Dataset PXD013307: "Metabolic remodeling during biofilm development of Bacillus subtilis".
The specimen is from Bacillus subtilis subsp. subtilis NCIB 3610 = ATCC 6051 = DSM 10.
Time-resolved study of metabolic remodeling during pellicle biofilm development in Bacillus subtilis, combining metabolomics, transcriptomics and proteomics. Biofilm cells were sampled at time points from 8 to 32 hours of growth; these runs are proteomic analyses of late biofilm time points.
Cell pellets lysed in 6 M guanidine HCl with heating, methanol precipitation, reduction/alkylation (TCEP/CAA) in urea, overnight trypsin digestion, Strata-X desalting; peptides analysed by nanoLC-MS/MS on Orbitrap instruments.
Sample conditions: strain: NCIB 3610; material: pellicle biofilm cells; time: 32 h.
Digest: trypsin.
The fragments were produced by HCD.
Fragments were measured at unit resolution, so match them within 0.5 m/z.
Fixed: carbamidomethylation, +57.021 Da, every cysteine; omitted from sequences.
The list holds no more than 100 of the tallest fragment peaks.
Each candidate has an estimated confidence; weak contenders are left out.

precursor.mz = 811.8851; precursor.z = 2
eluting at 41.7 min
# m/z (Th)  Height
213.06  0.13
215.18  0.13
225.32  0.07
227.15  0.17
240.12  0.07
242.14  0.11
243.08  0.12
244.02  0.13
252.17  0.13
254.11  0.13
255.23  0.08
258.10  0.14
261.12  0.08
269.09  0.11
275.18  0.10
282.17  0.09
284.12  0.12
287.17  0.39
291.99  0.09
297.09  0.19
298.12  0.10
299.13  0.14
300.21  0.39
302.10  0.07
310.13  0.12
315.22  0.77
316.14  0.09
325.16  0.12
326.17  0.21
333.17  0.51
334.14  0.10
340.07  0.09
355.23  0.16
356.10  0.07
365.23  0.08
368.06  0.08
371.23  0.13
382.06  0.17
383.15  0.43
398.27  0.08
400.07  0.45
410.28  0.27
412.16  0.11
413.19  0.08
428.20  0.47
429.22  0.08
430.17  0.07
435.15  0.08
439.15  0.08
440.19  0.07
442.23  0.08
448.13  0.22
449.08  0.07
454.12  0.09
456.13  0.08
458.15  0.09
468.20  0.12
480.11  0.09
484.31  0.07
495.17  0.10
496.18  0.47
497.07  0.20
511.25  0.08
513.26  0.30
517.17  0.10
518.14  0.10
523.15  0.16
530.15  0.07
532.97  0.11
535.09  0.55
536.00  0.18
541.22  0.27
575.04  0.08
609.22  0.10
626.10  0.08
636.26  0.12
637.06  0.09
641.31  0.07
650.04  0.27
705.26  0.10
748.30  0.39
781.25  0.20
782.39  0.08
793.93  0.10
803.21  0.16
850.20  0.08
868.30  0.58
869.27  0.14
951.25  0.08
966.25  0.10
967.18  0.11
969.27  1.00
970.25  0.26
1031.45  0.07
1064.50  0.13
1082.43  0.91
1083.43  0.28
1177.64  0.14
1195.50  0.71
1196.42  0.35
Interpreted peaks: 258.10 -> y2-H2O; 297.09 -> b4-H2O; 315.22 -> b4; 333.17 -> y3; 428.20 -> b5; 429.22 -> b5 isotope; 435.15 -> y8++; 448.13 -> y4; 449.08 -> y4 isotope; 513.26 -> a6; 517.17 -> y5-H2O; 518.14 -> y5-NH3; 523.15 -> b6-H2O; 535.09 -> y5; 536.00 -> y5 isotope; 541.22 -> b6; 636.26 -> b7-H2O; 748.30 -> y14++; 781.25 -> y7; 782.39 -> y7 isotope; 868.30 -> y8; 869.27 -> y8 isotope; 951.25 -> y9-H2O; 969.27 -> y9; 970.25 -> y9 isotope; 1082.43 -> y10; 1083.43 -> y10 isotope; 1195.50 -> y11; 1196.42 -> y11 isotope
Plausible peptides:
- GAGEILLTSMDSDGEK (confident)
Elemental formula: C66H111N17O28S
Calculated monoisotopic mass: 1621.7505 Da
Mass error: +3.2 ppm
Cleavages seen: 10 of 15
Protein: Imidazole glycerol phosphate synthase subunit HisF (hisF, O34727)
Species: Bacillus subtilis
Neutral mass: 1621.756 Da